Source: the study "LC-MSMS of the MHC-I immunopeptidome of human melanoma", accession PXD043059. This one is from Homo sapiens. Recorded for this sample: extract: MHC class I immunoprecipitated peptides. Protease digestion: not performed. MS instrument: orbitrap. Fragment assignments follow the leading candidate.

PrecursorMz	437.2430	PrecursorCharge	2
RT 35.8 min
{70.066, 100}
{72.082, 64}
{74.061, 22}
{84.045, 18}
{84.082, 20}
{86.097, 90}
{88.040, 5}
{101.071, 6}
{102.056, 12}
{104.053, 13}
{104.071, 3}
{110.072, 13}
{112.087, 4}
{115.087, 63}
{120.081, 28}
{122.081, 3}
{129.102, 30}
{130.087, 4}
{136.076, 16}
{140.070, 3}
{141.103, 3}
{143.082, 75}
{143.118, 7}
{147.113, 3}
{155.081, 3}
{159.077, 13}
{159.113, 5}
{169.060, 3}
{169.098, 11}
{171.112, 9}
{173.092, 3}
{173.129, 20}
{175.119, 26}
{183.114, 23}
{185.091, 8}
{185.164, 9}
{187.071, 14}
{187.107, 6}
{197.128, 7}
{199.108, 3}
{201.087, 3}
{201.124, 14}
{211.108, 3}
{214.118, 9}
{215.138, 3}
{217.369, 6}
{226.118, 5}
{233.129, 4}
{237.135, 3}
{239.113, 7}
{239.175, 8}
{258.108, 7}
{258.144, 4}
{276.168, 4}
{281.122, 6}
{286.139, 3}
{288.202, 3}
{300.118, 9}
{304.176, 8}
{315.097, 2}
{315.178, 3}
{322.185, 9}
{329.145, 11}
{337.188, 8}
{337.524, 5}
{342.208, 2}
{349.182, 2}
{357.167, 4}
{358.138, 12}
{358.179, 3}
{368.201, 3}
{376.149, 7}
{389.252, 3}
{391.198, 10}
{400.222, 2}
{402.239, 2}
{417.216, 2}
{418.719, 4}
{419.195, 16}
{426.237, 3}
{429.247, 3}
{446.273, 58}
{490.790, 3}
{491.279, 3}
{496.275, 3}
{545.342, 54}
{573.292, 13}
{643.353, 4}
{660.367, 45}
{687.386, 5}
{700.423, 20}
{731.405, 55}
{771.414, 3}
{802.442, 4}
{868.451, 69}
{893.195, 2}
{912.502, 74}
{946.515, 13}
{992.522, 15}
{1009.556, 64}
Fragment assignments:
ion	m/z
immonium V	72.082
immonium T	74.061
immonium L/I	86.097
immonium D	88.040
immonium R-NH3	112.087
a2	115.087
b2	143.082
y1	175.119
b3	214.118
internal AAD	258.108
y2	276.168
internal ADV	286.139
b4	329.145
y3	389.252
y4-NH3	429.247
y4	446.273
y5	545.342
y6	660.367
y7	731.405
y8	802.442
First choice: AAADVGLTR
Match confidence: very strong
Alternative assignments: n/a
Modifications: none; Molecular formula: C36H64N12O13; Calculated monoisotopic mass: 872.4716 Da; Error: -0.2 ppm; Matched intensity: 40%; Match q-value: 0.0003; Protein: Chromosome transmission fidelity protein 18 homolog (CHTF18, Q8WVB6); Organism: Homo sapiens